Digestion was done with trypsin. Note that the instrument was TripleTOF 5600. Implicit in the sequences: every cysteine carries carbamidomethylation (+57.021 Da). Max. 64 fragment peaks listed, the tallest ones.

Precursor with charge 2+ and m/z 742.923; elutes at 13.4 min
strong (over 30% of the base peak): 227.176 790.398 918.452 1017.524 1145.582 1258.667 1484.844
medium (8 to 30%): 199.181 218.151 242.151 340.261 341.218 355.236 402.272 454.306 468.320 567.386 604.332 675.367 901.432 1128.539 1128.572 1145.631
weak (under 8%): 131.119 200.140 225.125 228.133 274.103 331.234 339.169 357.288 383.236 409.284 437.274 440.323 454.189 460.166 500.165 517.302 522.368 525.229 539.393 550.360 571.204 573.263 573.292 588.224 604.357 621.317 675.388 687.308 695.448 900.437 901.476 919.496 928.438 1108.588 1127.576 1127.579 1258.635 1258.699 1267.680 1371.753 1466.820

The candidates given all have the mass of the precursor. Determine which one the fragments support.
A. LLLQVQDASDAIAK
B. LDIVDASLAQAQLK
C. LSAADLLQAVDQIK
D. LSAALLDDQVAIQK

Pick A, LLLQVQDASDAIAK. Matched b and y ion counts: 19 for A, 1 for B, 1 for C and 1 for D.

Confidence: high
Fragment assignments: 218.151 y2 +AK, 331.234 y3 +I, 402.272 y4 +A, 517.302 y5 +D, 604.332 y6 +S, 675.367 y7 +A, 790.398 y8 +D, 918.452 y9 +Q, 1017.524 y10 +V, 1145.582 y11 +Q, 573.292 y11²⁺, 1258.667 y12 +L, 1371.753 y13 +L, 227.176 b2 +LL, 340.261 b3 +L, 468.320 b4 +Q, 567.386 b5 +V, 695.448 b6 +Q, 1267.680 b12, 200.140 y2-H2O, 900.437 y9-H2O, 901.432 y9-NH3, 1127.576 y11-H2O, 621.317 y12-NH3²⁺, 550.360 b5-NH3, 199.181 a2, 440.323 a4, 539.393 a5, 1484.844 precursor, 228.133 int QV, 242.151 int LQ, 274.103 int DAS, 341.218 int LQV, 355.236 int LLQ, 454.306 int LLQV